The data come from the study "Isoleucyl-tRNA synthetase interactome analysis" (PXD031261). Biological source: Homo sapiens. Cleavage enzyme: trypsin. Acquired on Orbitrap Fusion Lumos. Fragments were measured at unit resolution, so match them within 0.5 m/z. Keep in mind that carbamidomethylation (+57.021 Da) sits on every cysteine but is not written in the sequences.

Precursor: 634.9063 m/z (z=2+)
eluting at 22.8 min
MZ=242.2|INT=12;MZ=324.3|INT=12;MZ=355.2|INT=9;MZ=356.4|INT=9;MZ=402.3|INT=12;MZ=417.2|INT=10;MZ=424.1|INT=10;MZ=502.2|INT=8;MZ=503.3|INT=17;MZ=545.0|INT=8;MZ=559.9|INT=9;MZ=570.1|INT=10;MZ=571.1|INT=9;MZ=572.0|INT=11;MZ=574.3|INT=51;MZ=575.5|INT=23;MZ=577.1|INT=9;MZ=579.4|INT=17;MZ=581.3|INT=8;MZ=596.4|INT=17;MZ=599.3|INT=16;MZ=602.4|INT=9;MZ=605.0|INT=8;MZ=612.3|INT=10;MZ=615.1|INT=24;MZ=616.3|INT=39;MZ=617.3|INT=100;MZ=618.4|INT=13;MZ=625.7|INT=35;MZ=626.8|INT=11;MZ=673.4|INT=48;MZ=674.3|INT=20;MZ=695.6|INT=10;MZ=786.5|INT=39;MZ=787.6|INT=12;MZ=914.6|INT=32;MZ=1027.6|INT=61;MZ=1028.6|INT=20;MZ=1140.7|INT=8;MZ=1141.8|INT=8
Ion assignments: 402.3 -> y4, 503.3 -> y5, 574.3 -> y6, 673.4 -> y7, 786.5 -> y8, 914.6 -> y9, 1027.6 -> y10, 1140.7 -> y11, 242.2 -> b2, 355.2 -> b3, 596.4 -> b5, 695.6 -> b6, 579.4 -> b5-NH3, 625.7 -> prec-H2O++, 575.5 -> y6 isotope, 674.3 -> y7 isotope, 787.6 -> y8 isotope, 1028.6 -> y10 isotope
Rank 1: KILQLVATGAVR
Assignment confidence: confident, 99%
Modified residues: none
Elemental formula: C57H105N17O15
Precursor error: +0.3 ppm
Explained intensity: 56%
Backbone bonds with an ion: 8 of 11
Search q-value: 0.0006
Source protein: Glutamine--tRNA ligase (QARS1, P47897)
Location: 498-509
Species: Homo sapiens
Residues whose order the peaks leave open: G9-R12